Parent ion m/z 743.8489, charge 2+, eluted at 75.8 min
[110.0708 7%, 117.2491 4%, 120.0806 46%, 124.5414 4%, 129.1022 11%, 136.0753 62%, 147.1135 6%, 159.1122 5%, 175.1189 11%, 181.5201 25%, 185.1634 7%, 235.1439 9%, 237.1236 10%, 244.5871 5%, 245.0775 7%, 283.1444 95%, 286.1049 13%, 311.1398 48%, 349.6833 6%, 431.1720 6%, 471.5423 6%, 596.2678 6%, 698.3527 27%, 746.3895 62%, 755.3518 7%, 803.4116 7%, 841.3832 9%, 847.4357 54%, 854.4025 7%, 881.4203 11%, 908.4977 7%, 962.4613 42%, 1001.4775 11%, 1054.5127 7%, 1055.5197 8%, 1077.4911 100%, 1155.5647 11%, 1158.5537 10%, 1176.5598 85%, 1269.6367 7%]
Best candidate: FYVDDTPTELMR, 0.99
PTMs: none; Chemical formula: C66H99N15O22S; Error: +1.5 ppm; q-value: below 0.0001; Protein's organism: Toxoplasma gondii; Observed mass: 1485.683 Da; Order not fixed by the main ion series: F1-Y2, P7-M11
Peak annotations: 120.08: imm(F); 136.08: imm(Y); 175.12: y1; 283.14: a2; 311.14: b2; 746.39: y6; 847.44: y7; 962.46: y8; 1077.49: y9; 1158.55: y10-H2O; 1176.56: y10

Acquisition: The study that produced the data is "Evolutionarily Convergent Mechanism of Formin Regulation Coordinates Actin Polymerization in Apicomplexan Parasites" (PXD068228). This sample is of Toxoplasma gondii ME49 origin. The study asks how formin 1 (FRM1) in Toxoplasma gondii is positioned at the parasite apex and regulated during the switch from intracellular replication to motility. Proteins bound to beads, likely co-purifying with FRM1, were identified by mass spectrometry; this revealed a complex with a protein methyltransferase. Conditions of this sample: strain: ME49; extract: in-gel tryptic digest. The protein sample was treated with trypsin for digestion. Acquisition instrument: Orbitrap Eclipse.